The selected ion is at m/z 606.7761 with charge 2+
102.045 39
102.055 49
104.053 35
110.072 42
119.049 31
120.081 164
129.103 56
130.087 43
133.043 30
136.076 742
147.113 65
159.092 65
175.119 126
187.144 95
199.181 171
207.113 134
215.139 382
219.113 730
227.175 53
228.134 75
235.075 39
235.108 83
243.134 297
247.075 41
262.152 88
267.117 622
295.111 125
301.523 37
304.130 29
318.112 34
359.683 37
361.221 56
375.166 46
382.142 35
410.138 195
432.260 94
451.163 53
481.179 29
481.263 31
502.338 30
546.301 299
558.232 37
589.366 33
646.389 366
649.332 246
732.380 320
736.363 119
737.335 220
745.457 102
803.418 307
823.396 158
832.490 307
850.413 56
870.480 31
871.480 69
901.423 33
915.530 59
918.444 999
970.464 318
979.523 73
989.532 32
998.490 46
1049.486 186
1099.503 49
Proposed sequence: YMDAWNAVSR
Estimated probability: 0.99
Next best: none
Modifications: none; Monoisotopic mass: 1211.5393 Da; Error: -1.4 ppm; Bond coverage: 9 of 9; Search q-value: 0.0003; Source protein: Mitochondrial import inner membrane translocase subunit (TIMM13, R4GGQ4); Taxon: Gallus gallus
Assigned peaks: 104.053 -> immonium M | 136.076 -> immonium Y | 159.092 -> immonium W | 175.119 -> y1 | 247.075 -> internal-MD | 262.152 -> y2 | 267.117 -> a2 | 295.111 -> b2 | 318.112 -> internal-MDA | 361.221 -> y3 | 382.142 -> a3 | 410.138 -> b3 | 432.260 -> y4 | 481.179 -> b4 | 546.301 -> y5 | 732.380 -> y6 | 803.418 -> y7 | 901.423 -> y8-NH3 | 918.444 -> y8 | 1049.486 -> y9

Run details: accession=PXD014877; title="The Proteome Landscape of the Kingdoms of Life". Sample conditions: organism: Gallus gallus; fraction: high-pH fraction 7. Digestion protease: trypsin. Spectra were acquired by HCD fragmentation; the instrument was Q Exactive.